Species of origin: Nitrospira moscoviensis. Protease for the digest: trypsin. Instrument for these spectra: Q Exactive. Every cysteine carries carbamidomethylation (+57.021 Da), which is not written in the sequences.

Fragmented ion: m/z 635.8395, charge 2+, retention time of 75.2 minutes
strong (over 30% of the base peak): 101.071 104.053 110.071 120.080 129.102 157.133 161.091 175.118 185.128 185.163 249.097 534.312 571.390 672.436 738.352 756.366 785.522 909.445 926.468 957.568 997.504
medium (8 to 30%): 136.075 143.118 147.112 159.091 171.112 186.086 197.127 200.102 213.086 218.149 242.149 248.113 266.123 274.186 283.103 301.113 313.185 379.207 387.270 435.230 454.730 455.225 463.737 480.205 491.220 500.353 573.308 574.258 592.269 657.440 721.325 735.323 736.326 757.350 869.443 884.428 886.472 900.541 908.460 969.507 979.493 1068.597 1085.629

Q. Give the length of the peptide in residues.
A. 12 amino acid residues.

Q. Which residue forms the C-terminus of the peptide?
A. The residue is alanine (A).

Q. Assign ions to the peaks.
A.
* 101.071 = a1
* 161.091 = y2
* 997.504 = b9
* 926.468 = b8
* 756.366 = b6
* 120.080 = imm(F)
* 909.445 = b8-NH3
* 738.352 = b6-H2O
* 249.097 = b2-NH3
* 110.071 = imm(H)
* 463.737 = b8++
* 908.460 = b8-H2O
* 979.493 = b9-H2O
* 266.123 = b2
* 242.149 = internal-LGA
* 171.112 = internal-LG
* 869.443 = b7
* 379.207 = b3
* 435.230 = b7++
* 143.118 = internal-LG-CO
* 248.113 = b2-H2O
* 491.220 = b4-NH3
* 592.269 = b5-NH3
* 969.507 = a9
* 455.225 = b8-NH3++
* 454.730 = b8-H2O++

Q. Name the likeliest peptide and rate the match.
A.
1. QHIETFLGAIAA, probability 0.99
Probably co-isolated: LAQGDLTALLVR/2 at m/z 635.38, with y1 175.118, b2 185.128, y2 274.186, b3 313.185, y3 387.270, y4 500.353, y5 571.390, y6 672.436, y7 785.522, y8 900.541, y9 957.568, y10 1085.629